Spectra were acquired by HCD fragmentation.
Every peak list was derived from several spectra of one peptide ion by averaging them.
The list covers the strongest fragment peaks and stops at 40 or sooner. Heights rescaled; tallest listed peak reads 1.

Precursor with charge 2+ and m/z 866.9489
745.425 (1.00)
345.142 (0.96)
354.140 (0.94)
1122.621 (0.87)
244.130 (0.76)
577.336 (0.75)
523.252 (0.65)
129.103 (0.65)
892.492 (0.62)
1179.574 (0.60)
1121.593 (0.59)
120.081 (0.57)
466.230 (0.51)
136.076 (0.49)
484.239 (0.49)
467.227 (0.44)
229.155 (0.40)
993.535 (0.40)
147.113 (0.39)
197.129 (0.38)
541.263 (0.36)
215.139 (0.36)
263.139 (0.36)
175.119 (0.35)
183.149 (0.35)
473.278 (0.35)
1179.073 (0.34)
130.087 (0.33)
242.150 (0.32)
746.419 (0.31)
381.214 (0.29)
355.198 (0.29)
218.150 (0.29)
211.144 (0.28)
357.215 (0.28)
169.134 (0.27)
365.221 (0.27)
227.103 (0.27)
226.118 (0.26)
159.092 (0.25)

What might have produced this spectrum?
E[-18.0106]ASLTGAGATFPAPVYAK - confident, 99%

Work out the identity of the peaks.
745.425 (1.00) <y7>
345.142 (0.96) <?>
354.140 (0.94) <?>
1122.621 (0.87) <?>
244.130 (0.76) <?>
577.336 (0.75) <y5>
523.252 (0.65) <b6-H2O>
129.103 (0.65) <y1-H2O>
892.492 (0.62) <y8>
1179.574 (0.60) <?>
1121.593 (0.59) <y11>
120.081 (0.57) <imm F>
466.230 (0.51) <b5-H2O>
136.076 (0.49) <imm Y>
484.239 (0.49) <b5>
467.227 (0.44) <?>
229.155 (0.40) <?>
993.535 (0.40) <y9>
147.113 (0.39) <y1>
197.129 (0.38) <int PV>
541.263 (0.36) <b6>
215.139 (0.36) <int LT>
263.139 (0.36) <int VY>
175.119 (0.35) <?>
183.149 (0.35) <?>
473.278 (0.35) <?>
1179.073 (0.34) <?>
130.087 (0.33) <y1-NH3>
242.150 (0.32) <?>
746.419 (0.31) <y7+i>
381.214 (0.29) <y3>
355.198 (0.29) <?>
218.150 (0.29) <y2>
211.144 (0.28) <?>
357.215 (0.28) <?>
169.134 (0.27) <int PV-CO>
365.221 (0.27) <int PAPV>
227.103 (0.27) <?>
226.118 (0.26) <?>
159.092 (0.25) <?>

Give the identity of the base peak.
The annotation at m/z 745.425 is y7, which stands for the last 7 residues (PAPVYAK), charge 1+.

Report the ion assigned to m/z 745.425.
The signal at m/z 745.425 corresponds to y7, namely the last 7 residues (PAPVYAK), charge 1+.

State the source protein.
Phosphate-binding protein PstS (pstS, P0AG82), residues 26 to 43.